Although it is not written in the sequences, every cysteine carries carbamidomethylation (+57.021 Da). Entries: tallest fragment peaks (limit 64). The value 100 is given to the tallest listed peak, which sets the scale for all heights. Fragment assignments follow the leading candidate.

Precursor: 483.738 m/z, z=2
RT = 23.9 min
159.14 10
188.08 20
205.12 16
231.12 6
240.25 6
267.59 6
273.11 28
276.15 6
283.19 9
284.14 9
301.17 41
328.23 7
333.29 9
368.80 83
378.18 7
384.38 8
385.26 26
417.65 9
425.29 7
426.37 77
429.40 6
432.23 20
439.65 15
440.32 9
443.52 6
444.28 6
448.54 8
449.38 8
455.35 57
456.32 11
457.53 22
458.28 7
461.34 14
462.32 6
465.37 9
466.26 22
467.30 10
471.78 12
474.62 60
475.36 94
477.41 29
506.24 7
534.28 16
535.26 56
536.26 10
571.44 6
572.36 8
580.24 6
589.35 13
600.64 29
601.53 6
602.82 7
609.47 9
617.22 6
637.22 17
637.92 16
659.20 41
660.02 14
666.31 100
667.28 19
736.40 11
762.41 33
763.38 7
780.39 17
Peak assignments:
mz,ion
205.12,y1
333.29,y2
461.34,y3
589.35,y4
736.40,y5
368.80,y5++
426.37,y6++
231.12,b2
378.18,b3
506.24,b4
762.41,b6
572.36,y4-NH3
617.22,b5-NH3
474.62,prec-H2O++
159.14,immonium W
462.32,y3 iso1
763.38,b6 iso1
Proposed peptides:
* DDFQKKW [0.99]
Molecular formula: C45H63N11O13
Backbone bonds with an ion: 6 of 6
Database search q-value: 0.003
Taxon: Homo sapiens
Measured neutral mass: 965.461 Da
Order taken from the database: none

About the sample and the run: organism=Homo sapiens. The sample: method: Orbitrap Fusion Lumos, chymotrypsin digest, CID. Digest: chymotrypsin. Ions fragmented via CID. Fragment masses are of low resolution, good to about 0.5 m/z.